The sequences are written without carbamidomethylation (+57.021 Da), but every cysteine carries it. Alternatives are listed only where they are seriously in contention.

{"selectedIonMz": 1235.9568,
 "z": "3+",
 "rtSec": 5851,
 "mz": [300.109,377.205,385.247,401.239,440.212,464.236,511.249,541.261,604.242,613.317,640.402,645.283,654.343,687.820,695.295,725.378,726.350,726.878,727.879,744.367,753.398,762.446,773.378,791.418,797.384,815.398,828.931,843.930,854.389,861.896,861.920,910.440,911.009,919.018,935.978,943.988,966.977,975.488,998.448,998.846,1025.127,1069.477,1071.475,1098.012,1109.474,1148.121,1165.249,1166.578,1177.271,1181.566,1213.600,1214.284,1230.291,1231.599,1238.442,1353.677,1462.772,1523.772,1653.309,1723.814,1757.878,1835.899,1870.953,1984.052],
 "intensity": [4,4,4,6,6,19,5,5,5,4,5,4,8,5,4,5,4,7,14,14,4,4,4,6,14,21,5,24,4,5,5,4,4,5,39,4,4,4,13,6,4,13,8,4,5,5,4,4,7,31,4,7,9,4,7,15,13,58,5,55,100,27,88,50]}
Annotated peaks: y3 +TEK 377.21, y4 +S 464.24, y9 998.45, y10 +A 1069.48, y16²⁺ 861.92, y17 +L 1835.90, y31²⁺ 1653.31, b4 401.24, b6 +PD 613.32, b7 +M 744.37, b8 +A 815.40, b13 1353.68, b15 +VA 1523.77, b17 +YA 1757.88, b18 +I 1870.95, b19 +L 1984.05, b7-H2O 726.35, b8-H2O 797.38, p-NH3³⁺ 1230.29, internal TVIA 385.25, internal PDVQ 440.21, internal PNETV 541.26, internal PNETVI 654.34
Rank 1: LTVSPDMAPDVQVVAYAILPNETVIANSADFSTEK
Match probability: 90%
Alternatives: none
PTMs: none | Calculated monoisotopic mass: 3704.8495 Da | Error: -0.3 ppm | Explained intensity: 59% | Bond coverage: 13 of 34 | Stretches of unproven order: L1-S4, P5-D6, P9-V13, V14-A15, Y16-A17, P20-I25, N27-F31, T33-K35

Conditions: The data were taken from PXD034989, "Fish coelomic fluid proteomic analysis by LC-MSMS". The digesting enzyme was trypsin. Recorded on timsTOF Pro.